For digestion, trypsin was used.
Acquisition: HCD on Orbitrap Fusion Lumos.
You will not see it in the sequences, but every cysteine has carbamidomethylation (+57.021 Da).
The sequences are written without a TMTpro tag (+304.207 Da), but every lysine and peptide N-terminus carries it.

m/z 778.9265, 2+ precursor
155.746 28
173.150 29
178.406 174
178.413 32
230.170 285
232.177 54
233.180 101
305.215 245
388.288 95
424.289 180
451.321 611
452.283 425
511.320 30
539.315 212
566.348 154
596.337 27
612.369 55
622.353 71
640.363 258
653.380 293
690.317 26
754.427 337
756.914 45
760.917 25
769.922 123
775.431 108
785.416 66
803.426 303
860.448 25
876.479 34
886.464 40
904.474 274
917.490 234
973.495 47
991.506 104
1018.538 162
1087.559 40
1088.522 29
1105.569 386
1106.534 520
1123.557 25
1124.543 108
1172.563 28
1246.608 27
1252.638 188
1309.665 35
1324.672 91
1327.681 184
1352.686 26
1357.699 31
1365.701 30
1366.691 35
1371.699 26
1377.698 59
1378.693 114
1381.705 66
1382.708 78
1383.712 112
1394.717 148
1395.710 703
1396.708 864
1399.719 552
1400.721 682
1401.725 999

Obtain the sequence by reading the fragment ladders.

Precursor m/z 778.9265, charge 2+, neutral mass 1555.838 Da.

y series, read from the C-terminus, starting from water plus a proton (19.018):
y1 451.321: +432.303 = K(+304.21)
y2 566.348: +115.027 = D
y3 653.380: +87.032 = S
y4 754.427: +101.047 = T
y5 917.490: +163.063 = Y
y6 1018.538: +101.048 = T
y7 1105.569: +87.031 = S
MH+ - last y ion: 451.28 = F with the terminal +304.21

Series: b; read from: N-terminus; start: a proton (1.007):
b1 452.283: +451.276 = F with the terminal +304.21
b2 539.315: +87.032 = S
b3 640.363: +101.048 = T
b4 803.426: +163.063 = Y
b5 904.474: +101.048 = T
b6 991.506: +87.032 = S
b7 1106.534: +115.028 = D
What is left from the last b ion to MH+ less water: 432.30 = K(+304.21)

matched_peptide = FSTYTSDK; calculated_mass = 1555.838 Da.

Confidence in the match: 99%
Fragment assignments: 305.215 is intact tag, 424.289 is a1, 451.321 is y1, 452.283 is b1, 511.320 is a2, 539.315 is b2, 566.348 is y2, 612.369 is a3, 622.353 is b3-H2O, 640.363 is b3, 653.380 is y3, 754.427 is y4, 769.922 is prec-H2O++, 775.431 is a4, 785.416 is b4-H2O, 803.426 is b4, 876.479 is a5, 886.464 is b5-H2O, 904.474 is b5, 917.490 is y5, 973.495 is b6-H2O, 991.506 is b6, 1018.538 is y6, 1087.559 is y7-H2O, 1088.522 is b7-H2O, 1105.569 is y7, 1106.534 is b7